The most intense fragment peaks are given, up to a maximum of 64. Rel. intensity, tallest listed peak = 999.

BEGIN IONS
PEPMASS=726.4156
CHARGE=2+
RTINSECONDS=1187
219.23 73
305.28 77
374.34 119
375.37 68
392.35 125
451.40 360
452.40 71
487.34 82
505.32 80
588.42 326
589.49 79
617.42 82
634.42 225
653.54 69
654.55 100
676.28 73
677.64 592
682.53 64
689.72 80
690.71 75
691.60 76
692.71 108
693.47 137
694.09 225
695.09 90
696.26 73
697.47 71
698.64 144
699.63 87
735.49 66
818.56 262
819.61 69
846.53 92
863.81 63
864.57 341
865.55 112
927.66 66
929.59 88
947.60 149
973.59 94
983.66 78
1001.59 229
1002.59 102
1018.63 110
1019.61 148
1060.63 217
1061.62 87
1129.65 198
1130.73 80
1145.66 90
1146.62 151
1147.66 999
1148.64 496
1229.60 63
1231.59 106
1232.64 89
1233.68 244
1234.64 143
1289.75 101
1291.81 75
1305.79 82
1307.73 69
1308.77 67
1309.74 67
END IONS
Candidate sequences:
  [iTRAQ8plex]-SLETEHK[iTRAQ8plex], probability 99%
Elemental formula: C49[13C]14H106N16[15N]2O20 | Theoretical neutral mass: 1450.8241 Da | Precursor error: -5.1 ppm | Cleavages seen: 6 of 6 | Measured neutral mass: 1450.817 Da | Stretches of unproven order: none
Interpreted peaks: y(1) 451.40 | b(5) 864.57 | y(2) 588.42 | y(4) 818.56 | b(6) 1001.59 | b(3) 634.42 | y(6) 1060.63 | y(5) 947.60 | b(1) 392.35 | b(5) M+1 865.55 | b(6) M+1 1002.59 | a(6) 973.59 | b(5)-H2O 846.53 | y(5)-H2O 929.59 | y(6) M+1 1061.62 | b(2)-H2O 487.34 | b(3)-NH3 617.42 | b(2) 505.32 | y(2) M+1 589.49 | b(6)-H2O 983.66 | y(1) M+1 452.40 | y(4) M+1 819.61 | b(4) 735.49

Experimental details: Species sampled: Rattus rattus. Sample details: material: INS-1E insulinoma cells; strain: INS-1E. Proteins were cut into peptides with trypsin. The measurements used LTQ Orbitrap Velos as the mass spectrometer and CID for fragmentation. Expect fragment mass errors of up to 0.5 m/z.